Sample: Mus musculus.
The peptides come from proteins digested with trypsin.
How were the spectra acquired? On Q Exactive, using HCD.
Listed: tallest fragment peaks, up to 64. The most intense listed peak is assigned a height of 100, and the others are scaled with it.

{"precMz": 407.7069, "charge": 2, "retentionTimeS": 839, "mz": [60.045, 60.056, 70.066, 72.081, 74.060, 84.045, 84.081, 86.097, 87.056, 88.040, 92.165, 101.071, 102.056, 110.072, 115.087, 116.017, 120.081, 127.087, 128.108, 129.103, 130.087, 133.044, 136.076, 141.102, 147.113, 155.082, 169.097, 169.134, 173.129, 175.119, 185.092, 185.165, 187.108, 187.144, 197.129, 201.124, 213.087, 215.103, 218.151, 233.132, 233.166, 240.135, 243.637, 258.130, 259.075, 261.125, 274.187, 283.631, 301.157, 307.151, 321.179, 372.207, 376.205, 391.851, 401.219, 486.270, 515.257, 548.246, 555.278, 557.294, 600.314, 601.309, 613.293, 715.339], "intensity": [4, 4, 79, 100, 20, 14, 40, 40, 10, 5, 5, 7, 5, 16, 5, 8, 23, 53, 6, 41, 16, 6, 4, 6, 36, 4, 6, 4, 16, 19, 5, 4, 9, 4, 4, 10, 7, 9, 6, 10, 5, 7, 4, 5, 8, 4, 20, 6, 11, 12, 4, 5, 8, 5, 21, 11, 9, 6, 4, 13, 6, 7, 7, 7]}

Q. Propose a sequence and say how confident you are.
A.
1. VDNPDVR	very high, 98%

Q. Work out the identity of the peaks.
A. {"imm P": 70.07, "imm V": 72.08, "imm N": 87.06, "imm D": 88.04, "y1": 175.12, "a2": 187.11, "b2": 215.10, "y4 2+": 243.64, "y2": 274.19, "a3": 301.16, "y4": 486.27, "y5": 600.31, "y6": 715.34}

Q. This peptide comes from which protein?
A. Hepatoma-derived growth factor-related protein 2 (Hdgfl2, Q3UMU9), residues 484 to 490.

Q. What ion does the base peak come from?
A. That's imm V at m/z 72.081, in other words the immonium ion of valine.